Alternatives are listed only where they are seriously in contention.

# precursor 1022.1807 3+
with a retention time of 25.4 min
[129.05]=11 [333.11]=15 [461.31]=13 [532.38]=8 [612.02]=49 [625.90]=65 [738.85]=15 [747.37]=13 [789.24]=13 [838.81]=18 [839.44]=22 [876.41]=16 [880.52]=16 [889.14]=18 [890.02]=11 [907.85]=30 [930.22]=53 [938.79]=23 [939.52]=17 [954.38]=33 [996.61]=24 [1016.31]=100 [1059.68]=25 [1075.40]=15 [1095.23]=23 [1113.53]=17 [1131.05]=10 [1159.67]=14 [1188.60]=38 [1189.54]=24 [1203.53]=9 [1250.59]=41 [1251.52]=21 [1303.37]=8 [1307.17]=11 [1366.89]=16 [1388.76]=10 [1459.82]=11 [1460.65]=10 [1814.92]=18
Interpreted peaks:
mz,ion
1016.31,precursor-H2O(3+)
625.90,b13(2+)
930.22,b19-H2O(2+)
1250.59,b13
1188.60,y11
954.38,b28(3+)
907.85,y17(2+)
1059.68,b21(2+)
1189.54,y11 13C
1095.23,b22(2+)
938.79,b19(2+)
1251.52,b13 13C
1814.92,y17
838.81,b17(2+)
1113.53,b12
876.41,y8
880.52,b18-H2O(2+)
1366.89,b27(2+)
1075.40,y10
738.85,b15(2+)
333.11,y3
1159.67,b23(2+)
747.37,y7
461.31,y4
1459.82,y14 or b29(2+)
129.05,a1 or y1-H2O
1388.76,y13
1203.53,b24(2+)
532.38,y5
First choice: RALSQAGEATAGHPEEATVIQAESQAKEGK
Assignment confidence: 0.99
Modified residues: none; Precursor mass error: -0.6 ppm; Cleavages seen: 14 of 29; Protein: A-kinase anchor protein 5 (Akap5, D3YVF0); Taxon: Mus musculus; Order not shown by the fragments: R1-G12, P14-E15, E16-A17, T18-V19, G29-K30

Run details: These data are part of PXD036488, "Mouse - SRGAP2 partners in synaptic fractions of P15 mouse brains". The sample is from Mus musculus. Sample conditions: strain: Swiss; material: brain synaptic membrane fraction; time: postnatal day 15; extract: co-immunoprecipitation, on-bead tryptic digest. Cleavage enzyme: trypsin. The measurements used Orbitrap Fusion as the mass spectrometer and HCD for fragmentation. Fragment masses are of low resolution, good to about 0.5 m/z.